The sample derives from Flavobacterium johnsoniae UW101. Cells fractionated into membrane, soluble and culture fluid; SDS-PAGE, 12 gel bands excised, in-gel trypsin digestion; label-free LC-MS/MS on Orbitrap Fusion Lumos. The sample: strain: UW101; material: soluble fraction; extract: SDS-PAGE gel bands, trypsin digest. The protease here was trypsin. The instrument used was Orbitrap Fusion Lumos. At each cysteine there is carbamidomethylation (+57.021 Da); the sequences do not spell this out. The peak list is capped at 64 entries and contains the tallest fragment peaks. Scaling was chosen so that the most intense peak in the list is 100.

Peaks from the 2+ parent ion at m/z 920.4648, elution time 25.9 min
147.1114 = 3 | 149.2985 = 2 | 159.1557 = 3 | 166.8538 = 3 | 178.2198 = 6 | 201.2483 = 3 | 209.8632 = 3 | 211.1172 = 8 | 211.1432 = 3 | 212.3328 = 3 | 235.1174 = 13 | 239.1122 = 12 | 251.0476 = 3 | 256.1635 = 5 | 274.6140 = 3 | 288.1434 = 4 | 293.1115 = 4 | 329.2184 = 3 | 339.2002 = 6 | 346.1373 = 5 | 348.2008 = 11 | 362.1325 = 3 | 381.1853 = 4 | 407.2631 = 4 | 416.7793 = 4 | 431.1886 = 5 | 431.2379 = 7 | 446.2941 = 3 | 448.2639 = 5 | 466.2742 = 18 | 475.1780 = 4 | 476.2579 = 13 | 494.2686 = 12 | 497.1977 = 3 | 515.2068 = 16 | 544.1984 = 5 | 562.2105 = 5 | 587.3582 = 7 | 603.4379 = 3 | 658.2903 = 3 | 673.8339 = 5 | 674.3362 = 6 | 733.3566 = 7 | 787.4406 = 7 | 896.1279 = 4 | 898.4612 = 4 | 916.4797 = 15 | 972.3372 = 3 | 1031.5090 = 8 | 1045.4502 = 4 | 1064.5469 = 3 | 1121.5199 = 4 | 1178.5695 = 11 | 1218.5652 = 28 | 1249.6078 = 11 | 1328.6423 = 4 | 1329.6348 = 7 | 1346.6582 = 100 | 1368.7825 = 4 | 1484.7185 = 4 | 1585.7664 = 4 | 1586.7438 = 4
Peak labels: 147.1114: y1, 587.3582: y5, 787.4406: y7, 916.4797: y8, 1031.5090: y9, 1178.5695: y10, 1249.6078: y11, 1346.6582: y12, 673.8339: y12++, 256.1635: b3, 494.2686: b5, 898.4612: y8-H2O, 1328.6423: y12-H2O, 1329.6348: y12-NH3, 733.3566: y13-H2O++, 339.2002: b4-H2O, 476.2579: b5-H2O, 466.2742: a5, 211.1172: internal TH-CO, 235.1174: internal HP, 239.1122: internal TH, 431.1886: internal PAFD, 674.3362: y12++ M+1
Peptide: AAITHPAFDEAENAVRK
Probability correct: 0.99
Modifications: none
Intensity explained: 60%
Bonds covered: 9 of 16
Organism: Flavobacterium johnsoniae
Order taken from the database: A1-I3, T4-H5, A11-E12, N13-R16